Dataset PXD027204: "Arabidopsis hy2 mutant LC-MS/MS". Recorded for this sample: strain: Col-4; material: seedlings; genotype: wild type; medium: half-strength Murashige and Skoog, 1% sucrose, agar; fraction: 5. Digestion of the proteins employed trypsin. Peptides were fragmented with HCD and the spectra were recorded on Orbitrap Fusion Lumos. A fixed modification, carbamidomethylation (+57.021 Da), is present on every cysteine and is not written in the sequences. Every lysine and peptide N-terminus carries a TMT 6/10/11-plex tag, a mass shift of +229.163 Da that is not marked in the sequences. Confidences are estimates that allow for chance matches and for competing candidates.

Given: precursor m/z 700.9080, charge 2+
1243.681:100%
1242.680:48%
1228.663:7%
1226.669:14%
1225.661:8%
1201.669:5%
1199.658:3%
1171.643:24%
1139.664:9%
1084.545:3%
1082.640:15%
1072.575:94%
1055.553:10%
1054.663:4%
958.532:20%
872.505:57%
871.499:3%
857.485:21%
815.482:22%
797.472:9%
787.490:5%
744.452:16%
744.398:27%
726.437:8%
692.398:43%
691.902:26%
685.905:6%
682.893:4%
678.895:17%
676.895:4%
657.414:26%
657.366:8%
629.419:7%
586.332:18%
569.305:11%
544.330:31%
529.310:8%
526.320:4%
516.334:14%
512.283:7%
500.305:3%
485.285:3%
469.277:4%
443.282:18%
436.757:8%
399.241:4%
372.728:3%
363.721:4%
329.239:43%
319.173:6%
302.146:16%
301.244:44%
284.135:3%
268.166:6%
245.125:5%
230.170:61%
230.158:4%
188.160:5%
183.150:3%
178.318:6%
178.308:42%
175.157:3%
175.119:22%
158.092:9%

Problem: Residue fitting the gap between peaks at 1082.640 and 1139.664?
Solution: The residue mass of glycine (G) is 57.021, which matches the gap of 57.024.

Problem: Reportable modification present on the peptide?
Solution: None to report.

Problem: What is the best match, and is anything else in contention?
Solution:
1. VNTISAGPLGSR - 0.99

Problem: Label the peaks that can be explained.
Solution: y11 1072.575; intact tag 230.170; b7 872.505; a1 301.244; precursor-17^2 692.398; b1 329.239; b3 544.330; y8 744.398; b4 657.414; precursor-18^2 691.902; y1 175.119; b6 815.482; y9 857.485; y10 958.532; y6 586.332; b2 443.282; b5 744.452; y3-17 302.146; b9 1082.640; a3 516.334; y6-17 569.305; y11-17 1055.553; y1-17 158.092; b6-18 797.472; b10 1139.664; b5-18 726.437; y7 657.366; y5 529.310; y5-17 512.283; a4 629.419; int(GPL) 268.166; y3 319.173; y2-17 245.125; a6 787.490; b3-18 526.320